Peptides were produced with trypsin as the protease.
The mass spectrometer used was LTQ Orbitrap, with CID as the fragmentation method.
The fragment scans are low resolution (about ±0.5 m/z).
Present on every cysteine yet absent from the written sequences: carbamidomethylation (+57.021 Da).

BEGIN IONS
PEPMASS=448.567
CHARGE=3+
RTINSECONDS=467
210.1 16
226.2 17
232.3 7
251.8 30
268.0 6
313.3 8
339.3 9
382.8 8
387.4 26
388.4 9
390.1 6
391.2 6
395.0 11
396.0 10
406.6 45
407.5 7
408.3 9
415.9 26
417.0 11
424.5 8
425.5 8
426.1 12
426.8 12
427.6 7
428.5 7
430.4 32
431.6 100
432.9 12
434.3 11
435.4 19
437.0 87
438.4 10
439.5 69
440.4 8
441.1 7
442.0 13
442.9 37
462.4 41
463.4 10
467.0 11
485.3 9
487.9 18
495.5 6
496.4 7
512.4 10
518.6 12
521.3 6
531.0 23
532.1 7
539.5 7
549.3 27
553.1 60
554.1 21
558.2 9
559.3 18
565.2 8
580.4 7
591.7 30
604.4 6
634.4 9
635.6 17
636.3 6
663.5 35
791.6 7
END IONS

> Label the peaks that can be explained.
232.3 y2 +GR, 496.4 y4 +TY, 553.1 y5 +G, 442.0 y8 2+ +SNK, 462.4 b4, 549.3 b5 +S, 663.5 b6 +N, 791.6 b7 +K, 387.4 b7-H2O 2+, 415.9 b8-H2O 2+, 521.3 a5, 442.9 precursor-H2O 3+, 463.4 b4 isotope, 554.1 y5 isotope

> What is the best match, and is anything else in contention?
* RAAYSNKGTYGR 0.99

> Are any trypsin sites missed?
The enzyme failed to cut after R1 and K7, giving a count of 2.

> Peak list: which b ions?
b4, b5, b6 and b7.